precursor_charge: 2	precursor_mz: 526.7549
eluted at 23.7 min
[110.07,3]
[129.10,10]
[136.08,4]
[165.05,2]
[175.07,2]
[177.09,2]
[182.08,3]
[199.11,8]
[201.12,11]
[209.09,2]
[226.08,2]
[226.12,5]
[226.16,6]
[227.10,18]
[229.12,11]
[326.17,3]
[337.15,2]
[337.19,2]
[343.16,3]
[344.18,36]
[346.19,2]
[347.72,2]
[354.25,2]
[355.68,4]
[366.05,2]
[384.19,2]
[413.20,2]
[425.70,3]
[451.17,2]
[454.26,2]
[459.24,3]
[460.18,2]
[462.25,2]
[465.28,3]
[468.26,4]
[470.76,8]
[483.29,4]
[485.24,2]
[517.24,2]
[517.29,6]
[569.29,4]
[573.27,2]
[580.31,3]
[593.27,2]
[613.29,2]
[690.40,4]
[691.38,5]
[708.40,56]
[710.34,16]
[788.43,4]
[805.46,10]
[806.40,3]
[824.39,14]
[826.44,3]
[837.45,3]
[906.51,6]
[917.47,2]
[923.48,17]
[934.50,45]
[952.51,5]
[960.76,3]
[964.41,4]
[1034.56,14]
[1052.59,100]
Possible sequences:
1. VENPQTHEV, probability 0.90
PTMs: none
Share of listed intensity explained: 13%
Cleavages seen: 5 of 8
Protein match: Mannose-1-phosphate guanylyltransferase regulatory subunit alpha (GMPPA, Q96IJ6)
Position in protein: 156-164
Species: Homo sapiens
Neutral mass: 1051.495 Da
Residues the ladder does not order: V1-E2, H7-V9
Identified fragments:
110.07 H immonium
201.12 a2
229.12 b2
343.16 b3
355.68 y6²⁺
384.19 y3
485.24 y4
613.29 y5
710.34 y6
824.39 y7
Apparently also in the isolation window: KPKEPQPEV (2+), giving b2 226.16, y3 344.18, b3 354.25, b4 483.29, y5 569.29, b6 708.40, b7 805.46, y7 826.44, y8 923.48, b8 934.50

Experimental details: The sample was sourced from Homo sapiens. The sample: material: primary tumor tissue (large intestine); clinical group: mucinous adenocarcinoma; extract: HLA class I peptides (W6/32 immunoprecipitation). The experiment did not involve protease digestion of the sample. The mass spectrometer was Orbitrap Ascend.